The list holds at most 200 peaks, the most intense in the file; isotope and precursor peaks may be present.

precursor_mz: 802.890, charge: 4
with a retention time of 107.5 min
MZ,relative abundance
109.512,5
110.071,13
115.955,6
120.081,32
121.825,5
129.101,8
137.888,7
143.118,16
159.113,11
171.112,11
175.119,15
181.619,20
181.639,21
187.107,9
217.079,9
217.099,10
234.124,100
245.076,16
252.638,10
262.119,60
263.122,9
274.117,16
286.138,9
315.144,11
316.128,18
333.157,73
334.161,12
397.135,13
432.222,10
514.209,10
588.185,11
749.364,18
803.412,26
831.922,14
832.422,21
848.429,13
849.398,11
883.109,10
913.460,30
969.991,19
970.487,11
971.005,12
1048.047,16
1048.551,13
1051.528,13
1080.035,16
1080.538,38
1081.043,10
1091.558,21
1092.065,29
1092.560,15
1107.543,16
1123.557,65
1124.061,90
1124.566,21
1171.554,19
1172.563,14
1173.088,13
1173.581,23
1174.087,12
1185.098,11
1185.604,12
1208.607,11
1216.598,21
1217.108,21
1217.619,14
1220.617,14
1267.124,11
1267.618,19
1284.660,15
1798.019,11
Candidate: NFAVDETSVSGYIYHQLLGHEVEAQM[Oxidation]VR (99%)
Formula: C141H214N38O46S; Share of listed intensity explained: 78%; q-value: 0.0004; Source protein: Regulator of nonsense transcripts 1 homolog (UPF1, Q9FJR0); Position in protein: 447-474; Organism: Arabidopsis thaliana; Neutral mass: 3207.531 Da
Marked peaks: 110.07 is immonium H, 120.08 is immonium F, 143.12 is internal-AV-CO, 159.11 is internal-SV-CO, 171.11 is internal-AV, 175.12 is y1, 187.11 is internal-SV, 234.12 is a2, 245.08 is internal-DE, 262.12 is b2, 263.12 is b2 M+1, 286.14 is internal-AVD, 315.14 is b3-H2O, 316.13 is b3-NH3, 333.16 is b3, 334.16 is b3 M+1, 432.22 is b4, 749.36 is y6, 831.92 is y14++, 832.42 is y14++ M+1, 848.43 is y7, 913.46 is y15++, 969.99 is y16++, 970.49 is y16++ M+1, 1051.53 is y17++, 1080.04 is y18++, 1080.54 is y18++ M+1, 1081.04 is y18++ M+2, 1091.56 is y19-CH4SO++, 1092.07 is y19-CH4SO++ M+1, 1092.56 is y19-CH4SO++ M+2, 1107.54 is b20-H2O++, 1123.56 is y19++, 1124.06 is y19++ M+1, 1124.57 is y19++ M+2, 1171.55 is y10, 1172.56 is y10 M+1, 1173.09 is y20++, 1173.58 is y20++ M+1, 1174.09 is y20++ M+2, 1216.60 is y21++, 1217.11 is y21++ M+1, 1217.62 is y21++ M+2, 1267.12 is y22++, 1267.62 is y11-NH3, 1284.66 is y11

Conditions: Material from Arabidopsis thaliana was analysed. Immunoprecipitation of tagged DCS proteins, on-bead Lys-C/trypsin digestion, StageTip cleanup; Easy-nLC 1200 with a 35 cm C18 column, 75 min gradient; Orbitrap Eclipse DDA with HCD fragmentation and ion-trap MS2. Conditions of this sample: genotype: DCS3 overexpression (HA tag); treatment: immunoprecipitation bait DCS3 (HA tag). Digestion protease: trypsin. Fragmentation type: HCD.